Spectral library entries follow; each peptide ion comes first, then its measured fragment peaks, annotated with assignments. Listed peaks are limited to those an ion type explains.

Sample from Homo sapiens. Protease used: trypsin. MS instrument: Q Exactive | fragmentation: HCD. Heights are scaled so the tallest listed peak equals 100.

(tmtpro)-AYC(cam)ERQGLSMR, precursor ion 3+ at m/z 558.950
101.071 19 imm Q
102.055 14 imm E
104.053 29 imm M
112.087 17 imm R-NH3
136.075 31 imm Y
158.092 21 y1-NH3
175.119 100 y1
258.144 26 int(GLS)
289.132 11 y2-NH3
305.214 19 cleaved tag
376.251 20 b1
393.190 14 y3
539.314 18 b2
563.297 13 y5
691.354 14 y6
Estimated confidence: 99%